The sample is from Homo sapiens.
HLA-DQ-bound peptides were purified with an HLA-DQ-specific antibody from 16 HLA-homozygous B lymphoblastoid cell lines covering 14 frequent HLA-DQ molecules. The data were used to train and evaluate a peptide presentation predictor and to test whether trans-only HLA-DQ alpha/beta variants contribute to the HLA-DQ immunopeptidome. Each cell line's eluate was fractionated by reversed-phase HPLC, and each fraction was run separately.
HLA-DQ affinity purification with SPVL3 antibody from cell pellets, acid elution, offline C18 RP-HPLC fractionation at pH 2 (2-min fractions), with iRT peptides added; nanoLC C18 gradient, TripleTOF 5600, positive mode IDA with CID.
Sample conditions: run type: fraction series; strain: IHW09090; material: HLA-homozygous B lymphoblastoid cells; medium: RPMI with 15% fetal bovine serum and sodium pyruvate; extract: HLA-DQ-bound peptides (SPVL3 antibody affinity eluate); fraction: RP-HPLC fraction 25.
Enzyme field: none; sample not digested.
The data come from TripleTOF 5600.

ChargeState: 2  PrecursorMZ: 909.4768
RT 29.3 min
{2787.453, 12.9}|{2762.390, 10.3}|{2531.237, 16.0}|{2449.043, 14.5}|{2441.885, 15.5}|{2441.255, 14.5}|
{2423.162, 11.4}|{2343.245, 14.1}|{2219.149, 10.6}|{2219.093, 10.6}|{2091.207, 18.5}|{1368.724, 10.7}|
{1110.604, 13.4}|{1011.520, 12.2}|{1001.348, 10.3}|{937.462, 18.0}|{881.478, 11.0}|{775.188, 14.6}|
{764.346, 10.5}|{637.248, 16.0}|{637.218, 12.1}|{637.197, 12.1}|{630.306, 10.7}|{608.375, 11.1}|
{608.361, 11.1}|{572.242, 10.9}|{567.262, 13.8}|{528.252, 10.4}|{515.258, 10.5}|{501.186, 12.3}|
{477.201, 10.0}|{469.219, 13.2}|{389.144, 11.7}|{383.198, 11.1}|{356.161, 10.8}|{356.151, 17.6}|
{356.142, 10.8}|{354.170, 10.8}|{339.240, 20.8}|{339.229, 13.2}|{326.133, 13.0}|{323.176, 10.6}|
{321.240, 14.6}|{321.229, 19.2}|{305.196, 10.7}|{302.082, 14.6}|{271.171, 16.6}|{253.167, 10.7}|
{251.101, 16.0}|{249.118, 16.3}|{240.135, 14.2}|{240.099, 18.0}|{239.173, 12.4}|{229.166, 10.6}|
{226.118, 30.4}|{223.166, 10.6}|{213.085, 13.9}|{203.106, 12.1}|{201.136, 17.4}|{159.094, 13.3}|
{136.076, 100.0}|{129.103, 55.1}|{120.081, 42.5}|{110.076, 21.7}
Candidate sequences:
1. KPIPEELGM[Oxidation]VQDVTFV, about even
Observed mass: 1816.939 Da
Marked peaks:
{2787.453, 12.9} "unassigned"|{2762.390, 10.3} "unassigned"|{2531.237, 16.0} "unassigned"|{2449.043, 14.5} "unassigned"|{2441.885, 15.5} "unassigned"|{2441.255, 14.5} "unassigned"|
{2423.162, 11.4} "unassigned"|{2343.245, 14.1} "unassigned"|{2219.149, 10.6} "unassigned"|{2219.093, 10.6} "unassigned"|{2091.207, 18.5} "unassigned"|{1368.724, 10.7} "unassigned"|
{1110.604, 13.4} "b_10"|{1011.520, 12.2} "b_9"|{1001.348, 10.3} "unassigned"|{937.462, 18.0} "y_8-NH3"|{881.478, 11.0} "unassigned"|{775.188, 14.6} "unassigned"|
{764.346, 10.5} "unassigned"|{637.248, 16.0} "unassigned"|{637.218, 12.1} "unassigned"|{637.197, 12.1} "unassigned"|{630.306, 10.7} "unassigned"|{608.375, 11.1} "unassigned"|
{608.361, 11.1} "unassigned"|{572.242, 10.9} "unassigned"|{567.262, 13.8} "unassigned"|{528.252, 10.4} "unassigned"|{515.258, 10.5} "unassigned"|{501.186, 12.3} "unassigned"|
{477.201, 10.0} "unassigned"|{469.219, 13.2} "unassigned"|{389.144, 11.7} "unassigned"|{383.198, 11.1} "unassigned"|{356.161, 10.8} "unassigned"|{356.151, 17.6} "unassigned"|
{356.142, 10.8} "unassigned"|{354.170, 10.8} "unassigned"|{339.240, 20.8} "b_3"|{339.229, 13.2} "unassigned"|{326.133, 13.0} "unassigned"|{323.176, 10.6} "unassigned"|
{321.240, 14.6} "unassigned"|{321.229, 19.2} "b_3-H2O"|{305.196, 10.7} "unassigned"|{302.082, 14.6} "unassigned"|{271.171, 16.6} "unassigned"|{253.167, 10.7} "unassigned"|
{251.101, 16.0} "unassigned"|{249.118, 16.3} "unassigned"|{240.135, 14.2} "unassigned"|{240.099, 18.0} "unassigned"|{239.173, 12.4} "unassigned"|{229.166, 10.6} "unassigned"|
{226.118, 30.4} "unassigned"|{223.166, 10.6} "unassigned"|{213.085, 13.9} "unassigned"|{203.106, 12.1} "unassigned"|{201.136, 17.4} "unassigned"|{159.094, 13.3} "unassigned"|
{136.076, 100.0} "unassigned"|{129.103, 55.1} "unassigned"|{120.081, 42.5} "immonium F"|{110.076, 21.7} "unassigned"